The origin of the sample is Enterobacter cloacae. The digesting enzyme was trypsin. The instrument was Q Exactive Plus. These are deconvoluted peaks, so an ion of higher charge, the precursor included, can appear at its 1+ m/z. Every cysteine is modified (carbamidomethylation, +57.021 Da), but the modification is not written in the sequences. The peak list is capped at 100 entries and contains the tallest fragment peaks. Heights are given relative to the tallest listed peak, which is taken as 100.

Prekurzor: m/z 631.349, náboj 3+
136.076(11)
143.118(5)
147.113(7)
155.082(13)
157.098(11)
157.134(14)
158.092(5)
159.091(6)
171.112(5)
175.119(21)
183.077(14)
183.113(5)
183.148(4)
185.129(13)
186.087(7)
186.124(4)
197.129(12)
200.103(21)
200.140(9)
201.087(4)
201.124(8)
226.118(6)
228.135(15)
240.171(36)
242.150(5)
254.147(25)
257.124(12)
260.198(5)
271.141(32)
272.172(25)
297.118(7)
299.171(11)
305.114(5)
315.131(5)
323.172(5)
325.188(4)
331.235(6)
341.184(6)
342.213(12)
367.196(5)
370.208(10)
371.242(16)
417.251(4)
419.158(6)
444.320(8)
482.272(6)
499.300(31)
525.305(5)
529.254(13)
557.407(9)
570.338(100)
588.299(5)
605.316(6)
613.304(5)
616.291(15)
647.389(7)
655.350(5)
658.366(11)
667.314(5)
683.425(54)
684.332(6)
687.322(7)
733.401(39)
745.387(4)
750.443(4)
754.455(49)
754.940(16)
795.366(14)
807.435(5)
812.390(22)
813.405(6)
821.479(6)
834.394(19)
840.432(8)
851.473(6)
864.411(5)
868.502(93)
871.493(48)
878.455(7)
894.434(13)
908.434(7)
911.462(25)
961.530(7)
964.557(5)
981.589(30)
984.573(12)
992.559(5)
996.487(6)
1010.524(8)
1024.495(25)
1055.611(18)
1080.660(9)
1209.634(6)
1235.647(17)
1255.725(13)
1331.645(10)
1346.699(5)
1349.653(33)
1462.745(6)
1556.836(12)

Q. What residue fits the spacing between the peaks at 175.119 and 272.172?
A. They sit 97.053 apart, and that matches proline (P) (residue mass 97.053).

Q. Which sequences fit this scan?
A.
#1 AQGIANEQVLNALAQVPR - secure, 99%

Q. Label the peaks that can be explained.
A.
m/z 143.118: internal-GI-CO
m/z 157.134: internal-IA-CO
m/z 158.092: y1-NH3
m/z 171.112: internal-GI
m/z 175.119: y1
m/z 183.077: b2-NH3
m/z 185.129: internal-IA
m/z 186.087: internal-QG
m/z 186.124: y3++
m/z 197.129: internal-VP
m/z 200.103: b2
m/z 200.140: internal-QV-CO
m/z 228.135: internal-QV
m/z 242.150: internal-GIA
m/z 257.124: b3
m/z 272.172: y2
m/z 297.118: internal-ANE-H2O
m/z 299.171: internal-QGI
m/z 315.131: internal-ANE
m/z 325.188: internal-QVP
m/z 342.213: y6++
m/z 370.208: b4
m/z 371.242: y3
m/z 482.272: y4-NH3
m/z 499.300: y4
m/z 570.338: y5
m/z 667.314: b7-NH3
m/z 683.425: y6
m/z 684.332: b7
m/z 754.455: y7
m/z 795.366: b8-NH3
m/z 812.390: b8
m/z 813.405: b8 iso1
m/z 851.473: y8-NH3
m/z 868.502: y8
m/z 894.434: b9-NH3
m/z 911.462: b9
m/z 964.557: y9-NH3
m/z 981.589: y9
m/z 1080.660: y10
m/z 1209.634: b12

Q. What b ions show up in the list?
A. b2, b3, b4, b7, b8, b9 and b12.

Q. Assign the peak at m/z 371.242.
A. Ion: y3. m/z: 371.242. Corresponds to the last 3 residues (VPR), charge 1+.